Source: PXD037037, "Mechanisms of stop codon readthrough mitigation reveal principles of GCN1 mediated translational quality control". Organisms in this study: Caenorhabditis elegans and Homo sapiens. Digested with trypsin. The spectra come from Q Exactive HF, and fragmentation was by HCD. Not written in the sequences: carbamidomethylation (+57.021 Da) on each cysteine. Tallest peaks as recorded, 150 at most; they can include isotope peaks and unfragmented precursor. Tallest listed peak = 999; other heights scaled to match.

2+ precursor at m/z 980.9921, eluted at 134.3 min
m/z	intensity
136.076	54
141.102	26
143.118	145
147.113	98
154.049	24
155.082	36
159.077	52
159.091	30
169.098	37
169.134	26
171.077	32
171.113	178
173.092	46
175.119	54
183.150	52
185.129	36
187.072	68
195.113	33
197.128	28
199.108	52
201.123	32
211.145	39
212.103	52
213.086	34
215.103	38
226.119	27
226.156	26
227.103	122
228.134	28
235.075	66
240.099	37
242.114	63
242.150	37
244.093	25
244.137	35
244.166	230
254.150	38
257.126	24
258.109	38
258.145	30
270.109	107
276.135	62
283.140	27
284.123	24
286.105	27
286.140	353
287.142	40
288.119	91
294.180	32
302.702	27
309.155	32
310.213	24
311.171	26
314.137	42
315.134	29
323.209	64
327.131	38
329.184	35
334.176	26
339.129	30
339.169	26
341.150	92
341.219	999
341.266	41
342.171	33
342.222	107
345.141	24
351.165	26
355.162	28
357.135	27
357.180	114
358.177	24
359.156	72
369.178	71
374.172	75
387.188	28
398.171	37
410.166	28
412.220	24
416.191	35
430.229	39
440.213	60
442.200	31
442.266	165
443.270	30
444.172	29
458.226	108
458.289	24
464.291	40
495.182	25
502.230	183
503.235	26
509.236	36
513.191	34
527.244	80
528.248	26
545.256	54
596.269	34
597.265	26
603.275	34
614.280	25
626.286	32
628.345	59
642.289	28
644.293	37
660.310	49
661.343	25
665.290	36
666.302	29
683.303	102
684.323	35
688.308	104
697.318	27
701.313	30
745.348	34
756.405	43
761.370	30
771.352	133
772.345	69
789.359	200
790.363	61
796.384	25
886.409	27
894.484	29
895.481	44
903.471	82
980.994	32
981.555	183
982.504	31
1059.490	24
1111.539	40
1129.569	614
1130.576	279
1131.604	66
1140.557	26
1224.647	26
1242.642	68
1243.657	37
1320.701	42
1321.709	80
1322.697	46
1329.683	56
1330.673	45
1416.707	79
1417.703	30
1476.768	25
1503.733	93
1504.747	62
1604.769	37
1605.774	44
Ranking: {"AVDATSSSIPEFQWTPPK": 0.99}
Chemical formula: C89H133N21O29 | Mass error: +6.0 ppm | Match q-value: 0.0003 | Organism: Caenorhabditis elegans | Order taken from the database: A1-V2, P10-E11
Assigned peaks: 147.113 y(1), 244.166 y(2), 341.219 y(3), 442.266 y(4), 628.345 y(5), 756.405 y(6), 903.471 y(7), 1129.569 y(9), 1242.642 y(10), 1329.683 y(11), 1416.707 y(12), 1503.733 y(13), 171.113 b(2), 286.140 b(3), 357.180 b(4), 458.226 b(5), 545.256 b(6), 226.156 y(2)-H2O, 323.209 y(3)-H2O, 1224.647 y(10)-H2O, 339.169 b(4)-H2O, 440.213 b(5)-H2O, 527.244 b(6)-H2O, 614.280 b(7)-H2O, 701.313 b(8)-H2O, 143.118 a(2), 258.145 a(3), 329.184 a(4), 430.229 a(5), 155.082 int. AT-H2O, 159.077 int. DA-CO, 173.092 int. AT, 183.150 int. IP-CO, 187.072 int. DA, 195.113 int. PP, 199.108 int. TP, 201.123 int. SI, 211.145 int. IP, 215.103 int. VD, 227.103 int. PE, 270.109 int. DAT-H2O, 276.135 int. FQ, 288.119 int. DAT, 374.172 int. PEF, 387.188 int. VDAT, 416.191 int. QWT, 502.230 int. PEFQ, 688.308 int. PEFQW, 789.359 int. PEFQWT, 159.091 immonium W, 287.142 b(3) M+1, 342.222 y(3) M+1, 443.270 y(4) M+1, 503.235 int. PEFQ M+1, 528.248 b(6)-H2O M+1, 790.363 int. PEFQWT M+1, 1130.576 y(9) M+1, 1417.703 y(12) M+1, 1504.747 y(13) M+1